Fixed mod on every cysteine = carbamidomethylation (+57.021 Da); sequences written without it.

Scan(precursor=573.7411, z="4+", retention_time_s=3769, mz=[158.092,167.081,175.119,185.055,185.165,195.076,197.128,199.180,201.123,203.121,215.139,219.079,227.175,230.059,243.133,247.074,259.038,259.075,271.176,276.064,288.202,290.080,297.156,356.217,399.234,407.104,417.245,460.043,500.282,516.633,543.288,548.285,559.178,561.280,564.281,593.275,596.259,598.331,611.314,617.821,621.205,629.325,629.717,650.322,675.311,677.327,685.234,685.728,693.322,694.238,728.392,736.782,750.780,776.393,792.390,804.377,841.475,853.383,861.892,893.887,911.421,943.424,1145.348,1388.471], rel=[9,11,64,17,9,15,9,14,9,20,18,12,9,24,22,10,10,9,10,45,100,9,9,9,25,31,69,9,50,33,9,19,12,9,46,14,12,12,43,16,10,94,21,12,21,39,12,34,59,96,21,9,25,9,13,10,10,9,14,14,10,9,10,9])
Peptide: CDMVDDEELLELVEM[Oxidation]EIR and a calcium ion in place of two protons (+37.947 Da), position not fixed by the fragments [90%]
Protein: Elongation factor Tu (tuf, A3DJ00) | Protein positions: 138-155 | Taxon: Acetivibrio thermocellus | Measured neutral mass: 2290.935 Da
Peaks accounted for:
y1-NH3	158.092
y1	175.119
y2-NH3	271.176
b2	276.064
y2	288.202
internal-ELL	356.217
y3-H2O	399.234
b3	407.104
y3	417.245
y4-CH4SO	500.282
y4	564.281
b5	621.205
y5-CH4SO	629.325
y5-H2O	675.311
y5	693.322
y6-CH4SO	728.392
y6	792.390
y7-CH4SO	841.475
y14-CH4SO++	861.892
y14++	893.887
y15-CH4SO++	911.421
y15++	943.424
b9	1145.348

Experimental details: Recorded for this sample: organism: SEM1b microbial consortium (Ruminiclostridium thermocellum, Coprothermobacter proteolyticus, Methanothermobacter thermautotrophicus and others); material: cells from culture; medium: spruce cellulose medium; time: 18 h. Protease: trypsin. MS2 spectra: HCD, acquired on Q Exactive.